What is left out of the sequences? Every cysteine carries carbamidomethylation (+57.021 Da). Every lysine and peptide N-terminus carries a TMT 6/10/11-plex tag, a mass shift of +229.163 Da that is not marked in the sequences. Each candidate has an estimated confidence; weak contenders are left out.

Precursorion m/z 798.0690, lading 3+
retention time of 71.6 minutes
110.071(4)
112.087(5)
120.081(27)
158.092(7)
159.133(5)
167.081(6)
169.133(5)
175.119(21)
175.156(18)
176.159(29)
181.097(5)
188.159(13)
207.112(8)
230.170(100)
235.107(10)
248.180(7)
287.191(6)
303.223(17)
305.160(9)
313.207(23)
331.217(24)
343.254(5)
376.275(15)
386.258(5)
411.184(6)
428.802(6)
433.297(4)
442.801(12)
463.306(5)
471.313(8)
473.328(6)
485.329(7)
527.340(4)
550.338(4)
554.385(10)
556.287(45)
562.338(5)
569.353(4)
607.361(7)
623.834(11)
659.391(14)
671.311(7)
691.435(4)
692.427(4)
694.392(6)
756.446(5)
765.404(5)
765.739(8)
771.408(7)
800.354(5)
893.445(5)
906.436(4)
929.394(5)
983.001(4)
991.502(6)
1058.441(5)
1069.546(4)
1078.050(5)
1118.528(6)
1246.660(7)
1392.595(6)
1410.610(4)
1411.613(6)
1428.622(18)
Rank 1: T[Phospho]PVKPSSVEEEDSFFR
Confidence: 55%
Also possible: TPVKPSS[Phospho]VEEEDSFFR, probability 25%; TPVKPS[Phospho]SVEEEDSFFR, probability 20%
Positional isomers that this scan does not fully resolve.
From protein: AF4/FMR2 family member 4 (AFF4, Q9UHB7); Location: 674-689; Taxon: Homo sapiens; Precursor neutral mass: 2391.185 Da
Peak assignments (best match):
110.071(4) ?
112.087(5) immonium R-NH3
120.081(27) immonium F
158.092(7) y1-NH3
159.133(5) ?
167.081(6) ?
169.133(5) ?
175.119(21) y1
175.156(18) ?
176.159(29) ?
181.097(5) ?
188.159(13) ?
207.112(8) ?
230.170(100) cleaved tag
235.107(10) ?
248.180(7) ?
287.191(6) ?
303.223(17) ?
305.160(9) y2-NH3
313.207(23) ?
331.217(24) ?
343.254(5) ?
376.275(15) ?
386.258(5) ?
411.184(6) b1
428.802(6) ?
433.297(4) ?
442.801(12) ?
463.306(5) ?
471.313(8) ?
473.328(6) ?
485.329(7) ?
527.340(4) ?
550.338(4) ?
554.385(10) int PVK
556.287(45) y4
562.338(5) ?
569.353(4) b7-H3PO4²⁺
607.361(7) ?
623.834(11) ?
659.391(14) ?
671.311(7) y5
691.435(4) ?
692.427(4) ?
694.392(6) ?
756.446(5) ?
765.404(5) p-H3PO4³⁺
765.739(8) p-H3PO4³⁺ isotope
771.408(7) ?
800.354(5) y6
893.445(5) y13²⁺
906.436(4) ?
929.394(5) y7
983.001(4) ?
991.502(6) y15²⁺
1058.441(5) y8
1069.546(4) ?
1078.050(5) ?
1118.528(6) ?
1246.660(7) ?
1392.595(6) ?
1410.610(4) y12-H2O
1411.613(6) y12-H2O isotope
1428.622(18) y12

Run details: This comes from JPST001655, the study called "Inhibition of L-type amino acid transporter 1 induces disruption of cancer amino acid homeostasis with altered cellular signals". Organism: Homo sapiens. Protease: trypsin. Note that the instrument was Q Exactive.